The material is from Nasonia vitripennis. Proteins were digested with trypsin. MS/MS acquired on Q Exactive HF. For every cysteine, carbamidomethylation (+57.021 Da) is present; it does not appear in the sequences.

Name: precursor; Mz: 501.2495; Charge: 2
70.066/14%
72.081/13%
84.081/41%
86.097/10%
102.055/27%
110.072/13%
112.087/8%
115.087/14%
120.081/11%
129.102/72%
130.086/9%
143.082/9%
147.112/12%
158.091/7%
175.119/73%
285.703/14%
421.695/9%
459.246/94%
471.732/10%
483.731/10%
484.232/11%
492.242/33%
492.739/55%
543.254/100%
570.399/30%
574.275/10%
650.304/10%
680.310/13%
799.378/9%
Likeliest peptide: AAREDHFR
Certainty: 99%
Chemical formula: C42H64N16O13 | Theoretical neutral mass: 1000.4839 Da | Precursor error: +0.6 ppm | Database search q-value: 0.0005 | From protein: Cuticle protein 6 (A0A7M7HEC3) | Organism: Nasonia vitripennis | Measured neutral mass: 1000.484 Da | Residues whose order the peaks leave open: R3-E4
Ion assignments:
70.066/14% = ?
72.081/13% = ?
84.081/41% = ?
86.097/10% = ?
102.055/27% = immonium E
110.072/13% = immonium H
112.087/8% = immonium R-17
115.087/14% = a2
120.081/11% = immonium F
129.102/72% = ?
130.086/9% = ?
143.082/9% = b2
147.112/12% = ?
158.091/7% = y1-17
175.119/73% = y1
285.703/14% = ?
421.695/9% = y6-17^2
459.246/94% = y3
471.732/10% = ?
483.731/10% = ?
484.232/11% = ?
492.242/33% = p-18^2
492.739/55% = p-17^2
543.254/100% = b5
570.399/30% = ?
574.275/10% = y4
650.304/10% = ?
680.310/13% = b6
799.378/9% = ?